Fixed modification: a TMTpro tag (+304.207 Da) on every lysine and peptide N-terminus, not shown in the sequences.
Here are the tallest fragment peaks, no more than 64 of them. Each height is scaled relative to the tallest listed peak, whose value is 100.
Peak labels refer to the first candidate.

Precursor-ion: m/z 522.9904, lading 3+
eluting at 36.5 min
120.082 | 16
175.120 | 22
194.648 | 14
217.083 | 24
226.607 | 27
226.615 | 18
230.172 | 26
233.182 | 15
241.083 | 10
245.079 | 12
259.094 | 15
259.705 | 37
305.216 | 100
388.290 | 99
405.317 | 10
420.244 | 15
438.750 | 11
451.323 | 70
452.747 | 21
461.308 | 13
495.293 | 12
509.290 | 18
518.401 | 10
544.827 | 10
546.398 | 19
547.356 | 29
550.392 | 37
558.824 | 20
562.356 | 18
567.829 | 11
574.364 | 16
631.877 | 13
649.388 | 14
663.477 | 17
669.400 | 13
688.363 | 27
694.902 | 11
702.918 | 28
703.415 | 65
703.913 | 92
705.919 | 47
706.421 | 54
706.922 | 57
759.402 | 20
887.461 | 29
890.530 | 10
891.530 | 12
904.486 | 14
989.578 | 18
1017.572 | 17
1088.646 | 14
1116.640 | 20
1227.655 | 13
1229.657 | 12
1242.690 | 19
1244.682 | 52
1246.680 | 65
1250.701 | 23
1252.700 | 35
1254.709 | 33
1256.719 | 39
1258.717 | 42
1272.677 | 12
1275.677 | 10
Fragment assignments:
451.32 → y(1) +K
550.39 → y(2) +V
663.48 → y(3) +L
574.36 → y(7)++
420.24 → b(1) +D
904.49 → b(5)
452.75 → b(5)++
1017.57 → b(6) +L
509.29 → b(6)++
1116.64 → b(7) +V
558.82 → b(7)++
688.36 → b(3)-NH3
759.40 → b(4)-NH3
887.46 → b(5)-NH3
989.58 → a(6)
1088.65 → a(7)
305.22 → intact tag
Rank 1: DREAQLVK
Chance of being right: 98%
Runners-up: none in contention
Modified residues: only the fixed ones; Chemical formula: C56[13C]14H121N15[15N]4O20; Mass error: +6.8 ppm; Matched intensity: 27%; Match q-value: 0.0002; Order not shown by the fragments: R2-Q5

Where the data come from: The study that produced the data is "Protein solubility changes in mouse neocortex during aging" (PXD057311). Sample organism: Mus musculus. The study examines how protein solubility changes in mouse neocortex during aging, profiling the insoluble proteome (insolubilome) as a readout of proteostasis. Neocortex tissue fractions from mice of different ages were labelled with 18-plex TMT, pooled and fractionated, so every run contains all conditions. Conditions of this sample: run type: fraction series; material: neocortex; fraction: basic pH fraction 64. Peptides were produced with trypsin as the protease. The peptide ions were fragmented by HCD; the mass spectrometer was Orbitrap Exploris 480.